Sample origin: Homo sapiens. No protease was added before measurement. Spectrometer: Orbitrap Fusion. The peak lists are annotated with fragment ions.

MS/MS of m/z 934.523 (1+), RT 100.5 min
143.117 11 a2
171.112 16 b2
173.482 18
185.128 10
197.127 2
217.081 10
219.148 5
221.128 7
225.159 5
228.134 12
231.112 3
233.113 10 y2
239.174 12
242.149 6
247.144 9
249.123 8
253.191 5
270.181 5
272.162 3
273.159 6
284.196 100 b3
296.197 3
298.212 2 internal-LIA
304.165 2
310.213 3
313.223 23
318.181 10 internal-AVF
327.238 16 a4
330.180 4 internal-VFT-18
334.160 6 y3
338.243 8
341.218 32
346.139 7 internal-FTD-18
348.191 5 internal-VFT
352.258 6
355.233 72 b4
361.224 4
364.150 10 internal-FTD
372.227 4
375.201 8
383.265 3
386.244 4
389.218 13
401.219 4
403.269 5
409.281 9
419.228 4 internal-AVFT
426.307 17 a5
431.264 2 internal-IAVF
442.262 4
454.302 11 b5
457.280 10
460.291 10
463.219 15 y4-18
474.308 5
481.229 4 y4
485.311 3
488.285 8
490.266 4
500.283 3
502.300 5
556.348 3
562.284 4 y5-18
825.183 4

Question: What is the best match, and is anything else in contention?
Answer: {"GLIAVFTDV": "confident"}

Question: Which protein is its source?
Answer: Autophagy-related protein 2 homolog B (ATG2B, Q96BY7), residues 1061 to 1069.

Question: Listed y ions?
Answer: y2, y3 and y4.